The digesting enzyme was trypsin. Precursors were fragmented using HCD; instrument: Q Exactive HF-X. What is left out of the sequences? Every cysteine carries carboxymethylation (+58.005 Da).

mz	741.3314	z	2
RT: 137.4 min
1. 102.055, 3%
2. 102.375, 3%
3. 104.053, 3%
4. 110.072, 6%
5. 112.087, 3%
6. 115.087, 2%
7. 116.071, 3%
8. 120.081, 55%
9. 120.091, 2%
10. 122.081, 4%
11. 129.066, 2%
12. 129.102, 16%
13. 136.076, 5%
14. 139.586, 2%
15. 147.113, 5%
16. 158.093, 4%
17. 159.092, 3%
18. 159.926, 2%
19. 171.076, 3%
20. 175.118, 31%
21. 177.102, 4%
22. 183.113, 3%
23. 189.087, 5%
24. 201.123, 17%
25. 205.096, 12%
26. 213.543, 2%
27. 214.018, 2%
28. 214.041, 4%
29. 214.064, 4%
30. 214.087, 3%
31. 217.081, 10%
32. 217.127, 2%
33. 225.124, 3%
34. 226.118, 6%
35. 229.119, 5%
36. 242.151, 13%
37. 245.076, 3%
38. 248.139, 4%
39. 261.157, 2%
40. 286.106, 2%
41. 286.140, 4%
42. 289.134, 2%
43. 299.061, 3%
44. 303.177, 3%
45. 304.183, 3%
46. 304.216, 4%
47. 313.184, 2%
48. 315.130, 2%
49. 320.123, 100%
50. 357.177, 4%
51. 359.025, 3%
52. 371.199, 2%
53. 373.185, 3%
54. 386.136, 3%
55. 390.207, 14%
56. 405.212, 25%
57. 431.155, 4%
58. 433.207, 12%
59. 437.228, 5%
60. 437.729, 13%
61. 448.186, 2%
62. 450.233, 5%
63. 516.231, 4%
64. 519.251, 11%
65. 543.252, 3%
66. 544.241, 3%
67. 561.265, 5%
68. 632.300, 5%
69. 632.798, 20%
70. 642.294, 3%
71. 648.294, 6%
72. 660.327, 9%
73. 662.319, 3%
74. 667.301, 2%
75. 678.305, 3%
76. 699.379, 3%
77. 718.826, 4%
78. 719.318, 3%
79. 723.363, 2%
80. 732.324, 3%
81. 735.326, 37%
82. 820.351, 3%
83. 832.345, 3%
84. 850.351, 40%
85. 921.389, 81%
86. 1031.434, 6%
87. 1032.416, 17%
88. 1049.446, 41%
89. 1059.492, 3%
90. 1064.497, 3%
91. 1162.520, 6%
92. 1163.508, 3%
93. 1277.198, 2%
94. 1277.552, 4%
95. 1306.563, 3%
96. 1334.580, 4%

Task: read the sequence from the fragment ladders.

The precursor sits at m/z 741.3314 with charge 2+, so the neutral mass is 1480.648 Da.

y fragments, read from the C-terminus, starting with one water and one proton (19.018):
y1 175.118: +156.100 = R
y2 303.177: +128.059 = Q
y3 390.207: +87.030 = S
y4 519.251: +129.044 = E
y5 648.294: +129.043 = E
y6 735.326: +87.032 = S
y7 850.351: +115.025 = D
y8 921.389: +71.038 = A
y9 1049.446: +128.057 = Q
y10 1162.520: +113.074 = L/I
y11 1277.552: +115.032 = D
y12 1334.580: +57.028 = G
The whole peptide (MH+) lies 147.08 above the last y ion, matching F

We read the b series from the N-terminus, starting from a proton (1.007):
b2 205.096: +204.089 = a gap that fits F + G (order open)
b3 320.123: +115.027 = D
b4 433.207: +113.084 = L/I
b5 561.265: +128.058 = Q
b6 632.300: +71.035 = A

The matching peptide is FGDLQADSEESQR; 1480.643 Da is its calculated mass. These steps cannot tell L from I.

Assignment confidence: 99%
Assignments: immonium E 102.055; immonium R-17 112.087; immonium F 120.081; y1-17 158.093; y1 175.118; a2 177.102; SE-28 internal 189.087; DL-28 internal 201.123; b2 205.096; SE internal 217.081; DL internal 229.119; LQ internal 242.151; GDL internal 286.140; y2 303.177; LQA internal 313.184; QAD internal 315.130; b3 320.123; DLQ internal 357.177; y3-17 373.185; y3 390.207; a4 405.212; b4 433.207; y4 519.251; b5-18 543.252; b5-17 544.241; b5 561.265; b6 632.300; y5 648.294; p-18^2 732.324; y6 735.326; y7-18 832.345; y7 850.351; y8 921.389; y9-18 1031.434; y9-17 1032.416; y9 1049.446; y10 1162.520; y11 1277.552; y12 1334.580